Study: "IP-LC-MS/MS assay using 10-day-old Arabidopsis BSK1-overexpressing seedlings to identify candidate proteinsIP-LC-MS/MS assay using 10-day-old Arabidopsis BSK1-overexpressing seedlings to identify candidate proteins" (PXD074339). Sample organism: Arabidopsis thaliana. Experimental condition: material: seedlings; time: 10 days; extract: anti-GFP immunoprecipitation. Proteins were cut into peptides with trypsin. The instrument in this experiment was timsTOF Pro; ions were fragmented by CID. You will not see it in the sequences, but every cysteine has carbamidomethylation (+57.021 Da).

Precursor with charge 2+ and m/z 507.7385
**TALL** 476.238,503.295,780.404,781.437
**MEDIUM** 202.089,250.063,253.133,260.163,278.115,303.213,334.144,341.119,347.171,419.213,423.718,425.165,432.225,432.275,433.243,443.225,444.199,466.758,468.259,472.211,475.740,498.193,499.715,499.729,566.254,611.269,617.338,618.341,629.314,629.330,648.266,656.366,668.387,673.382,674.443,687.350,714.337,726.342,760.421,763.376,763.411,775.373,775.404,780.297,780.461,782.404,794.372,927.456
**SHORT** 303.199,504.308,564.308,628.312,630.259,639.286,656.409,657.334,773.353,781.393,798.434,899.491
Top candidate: SM(+15.99)YNAEKR
Confidence: confident, 98%
Molecular formula: C41H67N13O15S; Calculated monoisotopic mass: 1013.4600 Da; Mass error: +2.4 ppm; Matched intensity: 23%; Measured neutral mass: 1013.462 Da; Order not fixed by the main ion series: S1-M2, A5-E6, K7-R8
Ion assignments:
303.213 y2
475.740 precursor-CH4SO++
503.295 y4
617.338 y5
648.266 b6-CH4SO
763.376 y6-NH3
780.404 y6